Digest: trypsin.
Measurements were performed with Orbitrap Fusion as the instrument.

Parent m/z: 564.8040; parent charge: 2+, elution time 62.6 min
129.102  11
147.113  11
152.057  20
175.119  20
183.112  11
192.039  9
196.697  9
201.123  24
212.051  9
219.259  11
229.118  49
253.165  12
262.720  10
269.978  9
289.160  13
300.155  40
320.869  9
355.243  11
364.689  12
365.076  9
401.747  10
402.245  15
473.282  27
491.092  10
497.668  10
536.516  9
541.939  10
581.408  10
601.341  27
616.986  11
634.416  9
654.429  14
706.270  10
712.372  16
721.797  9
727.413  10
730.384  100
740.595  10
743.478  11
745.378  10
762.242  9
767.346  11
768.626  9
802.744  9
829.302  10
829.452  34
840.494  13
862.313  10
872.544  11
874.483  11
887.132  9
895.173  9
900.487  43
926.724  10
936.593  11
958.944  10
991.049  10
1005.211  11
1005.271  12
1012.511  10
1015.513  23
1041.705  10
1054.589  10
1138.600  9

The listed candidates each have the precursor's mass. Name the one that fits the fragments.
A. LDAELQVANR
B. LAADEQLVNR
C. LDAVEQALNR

LDAVEQALNR, listed as C. The matched b and y ions number 7 for A, 3 for B and 11 for C.

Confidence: 0.99
Fragment assignments: 175.119 -> y1+ | 201.123 -> a2+ | 229.118 -> b2+ | 289.160 -> y2+ | 300.155 -> b3+ | 402.245 -> y3+ | 473.282 -> y4+ | 601.341 -> y5+ | 712.372 -> y6-H2O+ | 730.384 -> y6+ | 829.452 -> y7+ | 900.487 -> y8+ | 1015.513 -> y9+